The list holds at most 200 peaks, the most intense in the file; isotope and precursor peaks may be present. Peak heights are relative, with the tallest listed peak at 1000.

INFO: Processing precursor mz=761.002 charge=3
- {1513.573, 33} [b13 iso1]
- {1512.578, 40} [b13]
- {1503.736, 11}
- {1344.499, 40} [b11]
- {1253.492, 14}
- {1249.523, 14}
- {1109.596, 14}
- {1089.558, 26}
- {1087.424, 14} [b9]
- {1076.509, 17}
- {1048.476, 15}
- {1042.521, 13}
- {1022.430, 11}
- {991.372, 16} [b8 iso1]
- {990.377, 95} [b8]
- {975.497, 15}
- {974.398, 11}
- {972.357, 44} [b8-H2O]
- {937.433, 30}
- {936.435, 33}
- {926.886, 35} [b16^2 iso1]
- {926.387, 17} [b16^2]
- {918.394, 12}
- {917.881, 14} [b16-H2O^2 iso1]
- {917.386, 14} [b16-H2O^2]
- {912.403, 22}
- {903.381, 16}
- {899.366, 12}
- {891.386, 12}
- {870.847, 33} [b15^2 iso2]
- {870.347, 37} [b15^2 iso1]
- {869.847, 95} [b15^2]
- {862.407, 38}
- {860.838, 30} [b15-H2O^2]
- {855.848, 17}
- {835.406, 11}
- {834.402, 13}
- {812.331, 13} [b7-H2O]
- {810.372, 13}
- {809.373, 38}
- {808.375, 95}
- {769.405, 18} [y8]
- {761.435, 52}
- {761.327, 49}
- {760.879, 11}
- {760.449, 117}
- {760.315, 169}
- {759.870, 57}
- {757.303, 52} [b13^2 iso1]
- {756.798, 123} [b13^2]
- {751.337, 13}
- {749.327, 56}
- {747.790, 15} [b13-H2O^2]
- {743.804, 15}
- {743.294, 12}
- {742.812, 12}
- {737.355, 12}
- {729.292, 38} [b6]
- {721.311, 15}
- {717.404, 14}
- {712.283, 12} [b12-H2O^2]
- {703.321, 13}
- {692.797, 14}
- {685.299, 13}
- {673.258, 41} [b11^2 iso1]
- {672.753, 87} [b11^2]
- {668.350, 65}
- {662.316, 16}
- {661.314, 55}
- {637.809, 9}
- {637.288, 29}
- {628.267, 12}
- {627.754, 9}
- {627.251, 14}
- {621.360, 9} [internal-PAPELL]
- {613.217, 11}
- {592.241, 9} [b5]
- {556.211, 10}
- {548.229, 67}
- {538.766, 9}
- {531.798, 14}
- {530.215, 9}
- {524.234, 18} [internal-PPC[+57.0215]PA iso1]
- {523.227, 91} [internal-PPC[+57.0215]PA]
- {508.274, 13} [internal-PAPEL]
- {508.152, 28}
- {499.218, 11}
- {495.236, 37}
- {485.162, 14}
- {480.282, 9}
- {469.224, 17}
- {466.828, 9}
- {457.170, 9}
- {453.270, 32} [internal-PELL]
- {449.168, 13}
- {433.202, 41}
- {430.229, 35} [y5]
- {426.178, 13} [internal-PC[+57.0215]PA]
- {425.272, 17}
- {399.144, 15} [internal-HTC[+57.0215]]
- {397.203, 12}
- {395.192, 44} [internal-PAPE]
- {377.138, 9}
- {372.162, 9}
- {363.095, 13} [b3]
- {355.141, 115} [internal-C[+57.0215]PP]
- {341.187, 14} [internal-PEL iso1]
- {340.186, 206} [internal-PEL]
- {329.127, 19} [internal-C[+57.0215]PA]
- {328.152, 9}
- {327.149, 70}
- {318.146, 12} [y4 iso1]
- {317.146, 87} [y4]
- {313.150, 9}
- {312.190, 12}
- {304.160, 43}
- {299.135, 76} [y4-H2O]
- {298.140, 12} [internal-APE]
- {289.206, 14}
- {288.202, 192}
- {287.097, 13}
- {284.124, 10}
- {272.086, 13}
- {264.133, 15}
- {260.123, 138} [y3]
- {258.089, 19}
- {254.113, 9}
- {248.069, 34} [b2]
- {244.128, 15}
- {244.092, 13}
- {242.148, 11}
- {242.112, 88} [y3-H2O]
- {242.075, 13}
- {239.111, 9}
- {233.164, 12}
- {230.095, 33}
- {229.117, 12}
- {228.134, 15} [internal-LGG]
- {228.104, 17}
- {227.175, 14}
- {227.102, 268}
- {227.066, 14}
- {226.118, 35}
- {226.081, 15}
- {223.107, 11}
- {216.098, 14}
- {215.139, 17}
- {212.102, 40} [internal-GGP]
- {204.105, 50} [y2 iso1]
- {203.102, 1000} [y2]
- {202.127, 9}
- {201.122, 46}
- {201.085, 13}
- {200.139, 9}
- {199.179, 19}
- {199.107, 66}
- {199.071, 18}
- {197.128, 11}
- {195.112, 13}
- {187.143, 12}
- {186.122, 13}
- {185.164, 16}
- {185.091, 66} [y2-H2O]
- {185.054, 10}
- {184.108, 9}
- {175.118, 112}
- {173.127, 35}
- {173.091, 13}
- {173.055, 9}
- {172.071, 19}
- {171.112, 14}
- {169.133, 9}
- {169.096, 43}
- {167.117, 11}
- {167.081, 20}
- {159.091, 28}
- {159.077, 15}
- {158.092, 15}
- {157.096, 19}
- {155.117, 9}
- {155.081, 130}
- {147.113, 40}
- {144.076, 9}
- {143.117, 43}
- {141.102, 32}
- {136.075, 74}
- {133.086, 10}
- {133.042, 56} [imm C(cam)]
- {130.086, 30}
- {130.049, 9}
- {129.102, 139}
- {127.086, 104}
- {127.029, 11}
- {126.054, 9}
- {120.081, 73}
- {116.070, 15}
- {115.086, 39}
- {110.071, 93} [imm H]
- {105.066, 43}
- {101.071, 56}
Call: SC[+57.0215]DKTHTC[+57.0215]PPC[+57.0215]PAPELLGGPS
Probability correct: 99%
Theoretical neutral mass: 2279.9973 Da; Matched intensity: 45%; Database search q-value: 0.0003; Observed mass: 2279.984 Da

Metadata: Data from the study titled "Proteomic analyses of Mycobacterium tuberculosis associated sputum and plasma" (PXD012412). Species listed for the study: Mycobacterium tuberculosis and Homo sapiens. Sample conditions: extract: FASP tryptic digest. Proteins were subjected to digestion with trypsin. Acquisition details: instrument Q Exactive, fragmentation HCD.